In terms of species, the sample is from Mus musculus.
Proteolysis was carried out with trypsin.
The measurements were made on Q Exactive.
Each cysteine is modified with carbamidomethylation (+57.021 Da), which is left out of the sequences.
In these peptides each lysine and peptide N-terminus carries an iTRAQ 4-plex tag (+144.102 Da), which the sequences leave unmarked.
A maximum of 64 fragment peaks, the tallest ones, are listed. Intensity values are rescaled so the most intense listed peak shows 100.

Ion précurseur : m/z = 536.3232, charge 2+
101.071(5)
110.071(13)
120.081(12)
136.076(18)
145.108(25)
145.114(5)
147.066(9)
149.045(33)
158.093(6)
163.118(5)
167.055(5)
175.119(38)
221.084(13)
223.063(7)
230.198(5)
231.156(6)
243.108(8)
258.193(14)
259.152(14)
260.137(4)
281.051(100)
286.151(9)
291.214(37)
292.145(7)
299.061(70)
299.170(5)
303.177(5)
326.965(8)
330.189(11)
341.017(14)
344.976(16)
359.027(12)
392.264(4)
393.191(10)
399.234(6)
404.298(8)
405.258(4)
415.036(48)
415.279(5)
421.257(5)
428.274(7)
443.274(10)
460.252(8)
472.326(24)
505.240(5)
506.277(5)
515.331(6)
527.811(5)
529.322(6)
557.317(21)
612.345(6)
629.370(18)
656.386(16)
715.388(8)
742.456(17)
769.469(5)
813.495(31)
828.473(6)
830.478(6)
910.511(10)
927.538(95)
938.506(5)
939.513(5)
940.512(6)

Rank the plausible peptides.
* NALNVLQR [0.99]

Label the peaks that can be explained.
imm. Q at 101.071, tag ion at 145.108, y1-NH3 at 158.093, y1 at 175.119, a1 at 231.156, b1 at 259.152, y2-NH3 at 286.151, int ALN at 299.170, y2 at 303.177, b2 at 330.189, y3-NH3 at 399.234, a3 at 415.279, b3 at 443.274, y4 at 515.331, p-NH3^2+ at 527.811, a4 at 529.322, b4 at 557.317, y5-NH3 at 612.345, y5 at 629.370, b5 at 656.386, y6 at 742.456, b6 at 769.469, y7 at 813.495

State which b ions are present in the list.
b1, b2, b3, b4, b5 and b6.

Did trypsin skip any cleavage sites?
No site was missed.